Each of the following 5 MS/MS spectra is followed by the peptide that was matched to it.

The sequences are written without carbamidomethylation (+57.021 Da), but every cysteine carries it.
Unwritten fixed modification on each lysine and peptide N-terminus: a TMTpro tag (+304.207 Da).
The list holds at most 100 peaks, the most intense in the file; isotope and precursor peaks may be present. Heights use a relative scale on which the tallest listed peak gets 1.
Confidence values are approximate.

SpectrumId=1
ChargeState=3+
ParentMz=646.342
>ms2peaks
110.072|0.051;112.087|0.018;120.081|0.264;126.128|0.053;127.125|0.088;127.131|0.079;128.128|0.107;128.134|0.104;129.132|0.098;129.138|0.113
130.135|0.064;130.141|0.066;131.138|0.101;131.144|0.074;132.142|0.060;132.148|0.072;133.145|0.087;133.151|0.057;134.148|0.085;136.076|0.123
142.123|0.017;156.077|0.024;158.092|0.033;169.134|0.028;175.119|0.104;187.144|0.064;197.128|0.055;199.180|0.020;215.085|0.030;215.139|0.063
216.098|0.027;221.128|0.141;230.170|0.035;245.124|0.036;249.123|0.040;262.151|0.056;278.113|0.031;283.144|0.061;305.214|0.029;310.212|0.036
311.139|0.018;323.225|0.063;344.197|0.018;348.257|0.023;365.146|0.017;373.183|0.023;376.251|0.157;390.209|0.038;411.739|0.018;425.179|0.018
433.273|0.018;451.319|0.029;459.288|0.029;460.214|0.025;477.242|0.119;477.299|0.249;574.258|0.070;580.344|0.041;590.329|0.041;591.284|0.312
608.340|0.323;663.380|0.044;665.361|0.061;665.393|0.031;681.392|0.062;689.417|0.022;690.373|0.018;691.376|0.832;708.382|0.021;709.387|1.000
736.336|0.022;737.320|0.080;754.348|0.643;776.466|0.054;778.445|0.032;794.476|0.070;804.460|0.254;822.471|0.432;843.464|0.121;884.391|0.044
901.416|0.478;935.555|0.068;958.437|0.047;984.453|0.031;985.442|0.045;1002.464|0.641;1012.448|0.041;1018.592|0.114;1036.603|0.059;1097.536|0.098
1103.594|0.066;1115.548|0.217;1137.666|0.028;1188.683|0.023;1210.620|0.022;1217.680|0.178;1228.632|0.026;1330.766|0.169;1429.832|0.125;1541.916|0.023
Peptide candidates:
1) ATMTILTFYNSQSR 99%
Elemental formula: C79[13C]7H138N20[15N]2O26S | Calculated monoisotopic mass: 1936.0049 Da | Taxon: Python bivittatus
Peak identities:
mz,ion
112.087,Imm-R-NH3
120.081,Imm-F
126.128,tag reporter
127.125,tag reporter
127.131,tag reporter
128.128,tag reporter
128.134,tag reporter
129.132,tag reporter
129.138,tag reporter
130.135,tag reporter
130.141,tag reporter
131.138,tag reporter
131.144,tag reporter
132.142,tag reporter
132.148,tag reporter
133.145,tag reporter
133.151,tag reporter
134.148,tag reporter
136.076,Imm-Y
158.092,y1-NH3
175.119,y1
187.144,int(TI-CO)
197.128,int(TI-H2O)
215.139,int(TI)
216.098,int(SQ)
221.128,int(TF-CO)
245.124,y2-NH3
249.123,int(TF)
262.151,y2
278.113,int(YN)
283.144,int(FY-CO)
305.214,cleaved tag
311.139,int(FY)
348.257,a1
365.146,int(YNS)
373.183,y3-NH3
376.251,b1
390.209,y3
425.179,int(FYN)
459.288,b2-H2O
460.214,y4-NH3
477.242,y4
477.299,b2
574.258,y5-NH3
580.344,a3
590.329,b3-H2O
591.284,y5
608.340,b3
681.392,a4
691.376,b4-H2O
709.387,b4
736.336,y6-H2O
737.320,y6-NH3
754.348,y6
794.476,a5
804.460,b5-H2O
822.471,b5
884.391,y7-NH3
901.416,y7
935.555,b6
984.453,y8-H2O
985.442,y8-NH3
1002.464,y8
1018.592,b7-H2O
1036.603,b7
1097.536,y9-H2O
1115.548,y9
1210.620,y10-H2O
1228.632,y10

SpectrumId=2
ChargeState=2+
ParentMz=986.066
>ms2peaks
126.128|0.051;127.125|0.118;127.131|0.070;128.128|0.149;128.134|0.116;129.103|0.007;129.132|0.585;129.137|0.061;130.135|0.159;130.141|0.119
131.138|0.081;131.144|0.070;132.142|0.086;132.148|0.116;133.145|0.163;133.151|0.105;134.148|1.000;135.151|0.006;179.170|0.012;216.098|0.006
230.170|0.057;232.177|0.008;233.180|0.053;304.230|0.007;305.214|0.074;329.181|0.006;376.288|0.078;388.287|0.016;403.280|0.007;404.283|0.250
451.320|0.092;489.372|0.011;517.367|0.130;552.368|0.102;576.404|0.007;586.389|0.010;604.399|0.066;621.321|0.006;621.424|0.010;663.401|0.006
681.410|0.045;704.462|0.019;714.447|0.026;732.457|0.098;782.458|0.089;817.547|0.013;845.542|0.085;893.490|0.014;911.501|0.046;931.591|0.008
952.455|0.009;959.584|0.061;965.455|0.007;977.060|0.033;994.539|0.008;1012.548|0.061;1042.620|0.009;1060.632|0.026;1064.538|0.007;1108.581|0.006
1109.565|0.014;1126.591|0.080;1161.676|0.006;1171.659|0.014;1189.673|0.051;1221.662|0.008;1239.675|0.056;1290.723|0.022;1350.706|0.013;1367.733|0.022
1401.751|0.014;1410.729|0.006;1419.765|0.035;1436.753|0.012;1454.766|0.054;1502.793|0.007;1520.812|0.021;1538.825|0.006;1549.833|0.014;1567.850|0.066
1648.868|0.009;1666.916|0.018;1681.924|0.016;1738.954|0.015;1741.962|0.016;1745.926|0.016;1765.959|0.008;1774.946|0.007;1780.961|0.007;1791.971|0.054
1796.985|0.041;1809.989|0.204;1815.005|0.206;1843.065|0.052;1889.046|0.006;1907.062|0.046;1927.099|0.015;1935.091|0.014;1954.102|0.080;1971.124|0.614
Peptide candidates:
1) VLSQLNTETETK 99%
Elemental formula: C73[13C]14H149N17[15N]4O29 | Calculated monoisotopic mass: 1970.1181 Da | Taxon: Python bivittatus
Peak identities:
mz,ion
126.128,tag reporter
127.125,tag reporter
127.131,tag reporter
128.128,tag reporter
128.134,tag reporter
129.132,tag reporter
129.137,tag reporter
130.135,tag reporter
130.141,tag reporter
131.138,tag reporter
131.144,tag reporter
132.142,tag reporter
132.148,tag reporter
133.145,tag reporter
133.151,tag reporter
134.148,tag reporter
135.151,tag reporter
216.098,int(SQ)
305.214,cleaved tag
329.181,int(LSQ)
376.288,a1
404.283,b1
451.320,y1
489.372,a2
517.367,b2
552.368,y2
576.404,a3
586.389,b3-H2O
604.399,b3
663.401,y3-H2O
681.410,y3
704.462,a4
714.447,b4-H2O
732.457,b4
782.458,y4
817.547,a5
845.542,b5
893.490,y5-H2O
911.501,y5
931.591,a6
959.584,b6
977.060,p-H2O++
994.539,y6-H2O
1012.548,y6
1042.620,b7-H2O
1060.632,b7
1108.581,y7-H2O
1109.565,y7-NH3
1126.591,y7
1161.676,a8
1171.659,b8-H2O
1189.673,b8
1221.662,y8-H2O
1239.675,y8
1290.723,b9
1350.706,y9-NH3
1367.733,y9
1401.751,b10-H2O
1419.765,b10
1436.753,y10-H2O
1454.766,y10
1502.793,b11-H2O
1520.812,b11
1549.833,y11-H2O
1567.850,y11
1971.124,p

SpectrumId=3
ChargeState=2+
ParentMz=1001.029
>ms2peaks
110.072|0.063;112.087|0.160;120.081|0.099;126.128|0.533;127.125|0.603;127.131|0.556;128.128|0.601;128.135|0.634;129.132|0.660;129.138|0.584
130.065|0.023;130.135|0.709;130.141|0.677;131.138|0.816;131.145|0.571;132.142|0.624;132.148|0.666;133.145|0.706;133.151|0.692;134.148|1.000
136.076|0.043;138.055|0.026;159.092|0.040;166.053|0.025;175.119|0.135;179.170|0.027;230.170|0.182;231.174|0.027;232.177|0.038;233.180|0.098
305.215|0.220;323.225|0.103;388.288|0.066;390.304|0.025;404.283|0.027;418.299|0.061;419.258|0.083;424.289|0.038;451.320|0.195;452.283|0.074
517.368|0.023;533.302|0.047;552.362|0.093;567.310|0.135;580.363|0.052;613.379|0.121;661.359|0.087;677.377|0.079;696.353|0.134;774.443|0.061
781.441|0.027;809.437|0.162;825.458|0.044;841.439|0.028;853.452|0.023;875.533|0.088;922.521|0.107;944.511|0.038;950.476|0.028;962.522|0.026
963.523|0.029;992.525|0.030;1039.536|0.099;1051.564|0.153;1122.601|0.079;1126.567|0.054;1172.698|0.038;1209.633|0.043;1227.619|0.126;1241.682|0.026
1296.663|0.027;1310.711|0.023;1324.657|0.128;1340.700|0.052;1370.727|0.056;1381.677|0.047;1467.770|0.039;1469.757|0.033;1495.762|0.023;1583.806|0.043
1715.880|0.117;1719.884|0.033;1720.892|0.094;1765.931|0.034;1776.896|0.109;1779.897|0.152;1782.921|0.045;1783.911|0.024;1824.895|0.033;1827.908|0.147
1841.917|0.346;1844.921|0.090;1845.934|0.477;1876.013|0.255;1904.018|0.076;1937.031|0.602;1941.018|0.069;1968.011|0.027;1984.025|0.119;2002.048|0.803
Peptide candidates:
1) NNQITSPTWSFVFR 90%
Elemental formula: C86[13C]7H138N22[15N]2O25 | Calculated monoisotopic mass: 2000.0441 Da | Taxon: Python bivittatus
Peak identities:
mz,ion
112.087,Imm-R-NH3
120.081,Imm-F
126.128,tag reporter
127.125,tag reporter
127.131,tag reporter
128.128,tag reporter
128.135,tag reporter
129.132,tag reporter
129.138,tag reporter
130.135,tag reporter
130.141,tag reporter
131.138,tag reporter
131.145,tag reporter
132.142,tag reporter
132.148,tag reporter
133.145,tag reporter
133.151,tag reporter
134.148,tag reporter
159.092,Imm-W
175.119,y1
305.215,cleaved tag
419.258,b1
533.302,b2
661.359,b3
774.443,b4
841.439,y6
944.511,b6-H2O
962.522,b6
963.523,b6 iso1
992.525,p-NH3++
1039.536,y8
1126.567,y9
1227.619,y10
1340.700,y11

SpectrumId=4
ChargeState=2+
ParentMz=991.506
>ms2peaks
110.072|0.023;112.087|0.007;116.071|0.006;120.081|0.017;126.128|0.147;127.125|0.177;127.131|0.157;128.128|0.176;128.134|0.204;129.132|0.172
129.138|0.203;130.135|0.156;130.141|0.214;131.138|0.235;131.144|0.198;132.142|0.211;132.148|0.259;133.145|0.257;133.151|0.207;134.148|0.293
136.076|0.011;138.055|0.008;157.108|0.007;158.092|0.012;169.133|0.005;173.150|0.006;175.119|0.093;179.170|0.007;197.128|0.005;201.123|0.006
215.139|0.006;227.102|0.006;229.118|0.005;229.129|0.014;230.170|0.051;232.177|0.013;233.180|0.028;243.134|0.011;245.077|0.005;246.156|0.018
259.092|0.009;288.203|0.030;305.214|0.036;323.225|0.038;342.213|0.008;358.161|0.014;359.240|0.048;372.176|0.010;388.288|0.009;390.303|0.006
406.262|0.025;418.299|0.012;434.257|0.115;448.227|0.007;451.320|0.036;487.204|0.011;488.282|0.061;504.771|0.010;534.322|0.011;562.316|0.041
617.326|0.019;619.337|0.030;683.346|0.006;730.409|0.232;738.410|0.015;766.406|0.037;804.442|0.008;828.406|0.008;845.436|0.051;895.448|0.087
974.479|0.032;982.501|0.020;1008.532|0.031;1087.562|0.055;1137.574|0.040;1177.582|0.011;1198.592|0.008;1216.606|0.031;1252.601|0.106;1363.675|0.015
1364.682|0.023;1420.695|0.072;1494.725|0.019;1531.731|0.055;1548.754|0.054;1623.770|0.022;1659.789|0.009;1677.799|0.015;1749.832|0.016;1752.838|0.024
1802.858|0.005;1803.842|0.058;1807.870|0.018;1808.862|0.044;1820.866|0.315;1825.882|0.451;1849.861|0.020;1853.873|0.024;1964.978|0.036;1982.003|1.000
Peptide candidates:
1) EQGFEIEDIEEIAR 99%
Elemental formula: C80[13C]7H137N19[15N]2O31 | Calculated monoisotopic mass: 1980.9965 Da | Taxon: Python bivittatus
Peak identities:
mz,ion
112.087,Imm-R-NH3
120.081,Imm-F
126.128,tag reporter
127.125,tag reporter
127.131,tag reporter
128.128,tag reporter
128.134,tag reporter
129.132,tag reporter
129.138,tag reporter
130.135,tag reporter
130.141,tag reporter
131.138,tag reporter
131.144,tag reporter
132.142,tag reporter
132.148,tag reporter
133.145,tag reporter
133.151,tag reporter
134.148,tag reporter
157.108,y1-H2O
158.092,y1-NH3
175.119,y1
229.129,y2-NH3
246.156,y2
305.214,cleaved tag
342.213,y3-NH3
358.161,int(IED)
359.240,y3
372.176,int(EIE)
406.262,a1
434.257,b1
487.204,int(EIED)
488.282,y4
534.322,a2
562.316,b2
617.326,y5
619.337,b3
730.409,y6
738.410,a4
766.406,b4
828.406,y7-NH3
845.436,y7
895.448,b5
974.479,y8
982.501,p-H2O++
1008.532,b6
1087.562,y9
1137.574,b7
1198.592,y10-H2O
1216.606,y10
1252.601,b8
1363.675,y11
1364.682,y11 iso1
1420.695,y12
1494.725,b10
1531.731,y13-NH3
1548.754,y13
1623.770,b11
1982.003,p

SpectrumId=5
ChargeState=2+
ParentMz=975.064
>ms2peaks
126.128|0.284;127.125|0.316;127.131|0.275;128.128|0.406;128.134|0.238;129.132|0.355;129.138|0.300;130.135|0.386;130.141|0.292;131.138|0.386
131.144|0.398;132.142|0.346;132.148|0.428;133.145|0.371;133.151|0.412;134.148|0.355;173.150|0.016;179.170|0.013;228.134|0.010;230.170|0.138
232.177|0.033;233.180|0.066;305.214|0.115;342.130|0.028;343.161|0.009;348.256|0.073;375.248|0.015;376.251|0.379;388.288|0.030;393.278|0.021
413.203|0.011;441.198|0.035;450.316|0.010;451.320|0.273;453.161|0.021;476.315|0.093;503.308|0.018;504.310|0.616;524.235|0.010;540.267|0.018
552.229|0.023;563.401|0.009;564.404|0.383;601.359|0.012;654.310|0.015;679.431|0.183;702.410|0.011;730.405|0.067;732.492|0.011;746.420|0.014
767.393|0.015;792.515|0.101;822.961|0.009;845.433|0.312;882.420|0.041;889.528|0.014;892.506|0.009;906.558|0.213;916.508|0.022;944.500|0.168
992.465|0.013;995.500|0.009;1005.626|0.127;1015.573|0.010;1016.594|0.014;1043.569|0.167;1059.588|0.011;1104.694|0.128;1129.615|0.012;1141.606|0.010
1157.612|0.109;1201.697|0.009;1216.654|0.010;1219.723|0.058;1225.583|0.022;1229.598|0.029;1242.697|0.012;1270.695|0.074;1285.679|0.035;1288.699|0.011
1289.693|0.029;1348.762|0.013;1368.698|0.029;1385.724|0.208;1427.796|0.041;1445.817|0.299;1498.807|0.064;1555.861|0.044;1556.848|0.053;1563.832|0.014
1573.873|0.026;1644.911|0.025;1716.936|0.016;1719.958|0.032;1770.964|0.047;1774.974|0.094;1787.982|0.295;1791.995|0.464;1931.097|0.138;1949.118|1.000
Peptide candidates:
1) AQPEDVVNLDLK 99%
Elemental formula: C74[13C]14H147N17[15N]4O27 | Calculated monoisotopic mass: 1948.1126 Da | Taxon: Python bivittatus
Peak identities:
mz,ion
126.128,tag reporter
127.125,tag reporter
127.131,tag reporter
128.128,tag reporter
128.134,tag reporter
129.132,tag reporter
129.138,tag reporter
130.135,tag reporter
130.141,tag reporter
131.138,tag reporter
131.144,tag reporter
132.142,tag reporter
132.148,tag reporter
133.145,tag reporter
133.151,tag reporter
134.148,tag reporter
228.134,int(NL)
305.214,cleaved tag
342.130,int(PED)
343.161,int(NLD)
348.256,a1
376.251,b1
441.198,int(PEDV)
451.320,y1
476.315,a2
504.310,b2
540.267,int(PEDVV)
564.404,y2
601.359,b3
654.310,int(PEDVVN)
679.431,y3
702.410,a4
730.405,b4
792.515,y4
845.433,b5
889.528,y5-NH3
906.558,y5
916.508,a6
944.500,b6
1005.626,y6
1015.573,a7
1043.569,b7
1104.694,y7
1129.615,a8
1157.612,b8
1219.723,y8
1242.697,a9
1270.695,b9
1348.762,y9
1368.698,b10-NH3
1385.724,b10
1427.796,y10-H2O
1445.817,y10
1498.807,b11
1555.861,y11-H2O
1556.848,y11-NH3
1573.873,y11
1949.118,p

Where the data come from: Origin (species): Python bivittatus. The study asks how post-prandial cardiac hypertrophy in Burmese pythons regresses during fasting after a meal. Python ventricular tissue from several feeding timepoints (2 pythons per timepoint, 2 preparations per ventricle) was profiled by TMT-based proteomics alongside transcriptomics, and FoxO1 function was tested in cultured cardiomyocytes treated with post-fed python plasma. enzyme=trypsin. The instrument used was Q Exactive HF-X. Peaks come from MaxQuant's processed lists, in which most multiply charged fragments are given as 1+.